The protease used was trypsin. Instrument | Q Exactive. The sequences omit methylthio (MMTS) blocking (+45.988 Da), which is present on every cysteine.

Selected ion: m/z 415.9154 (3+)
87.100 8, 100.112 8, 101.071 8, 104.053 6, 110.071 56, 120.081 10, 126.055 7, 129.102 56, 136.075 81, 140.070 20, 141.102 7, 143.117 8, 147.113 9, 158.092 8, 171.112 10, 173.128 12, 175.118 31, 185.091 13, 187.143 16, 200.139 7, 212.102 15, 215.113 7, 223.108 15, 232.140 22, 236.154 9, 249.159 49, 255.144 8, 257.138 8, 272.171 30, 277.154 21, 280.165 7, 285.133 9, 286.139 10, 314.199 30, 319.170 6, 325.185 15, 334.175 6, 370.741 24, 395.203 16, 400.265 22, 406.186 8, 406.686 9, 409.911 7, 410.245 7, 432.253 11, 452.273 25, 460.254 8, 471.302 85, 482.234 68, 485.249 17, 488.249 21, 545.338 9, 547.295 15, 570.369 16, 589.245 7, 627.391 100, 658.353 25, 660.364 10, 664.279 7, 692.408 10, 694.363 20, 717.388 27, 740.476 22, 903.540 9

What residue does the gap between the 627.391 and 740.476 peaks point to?
The peaks are 113.085 apart, matching leucine or isoleucine (L/I) with residue mass 113.084.

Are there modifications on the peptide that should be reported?
No modification to report.

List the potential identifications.
QTIYLGVAKPR (0.99)

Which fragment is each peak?
a1 101.071, imm. Y 136.075, LG-CO internal 143.117, y1-NH3 158.092, LG internal 171.112, y1 175.118, AK internal 200.139, b2-H2O 212.102, y4(2+) 236.154, IY-CO internal 249.159, y2-NH3 255.144, y2 272.171, IY internal 277.154, y6(2+) 314.199, b3-H2O 325.185, YLG internal 334.175, y7(2+) 370.741, y3 400.265, parent-H2O(3+) 409.911, parent-H2O(3+) isotope 410.245, y8(2+) 452.273, y4 471.302, b4-H2O 488.249, y5 570.369, y6 627.391, b6-H2O 658.353, y7 740.476, y8 903.540

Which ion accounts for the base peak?
It is y6 at m/z 627.391: the last 6 residues (GVAKPR), charge 1+.

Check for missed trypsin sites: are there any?
No missed sites.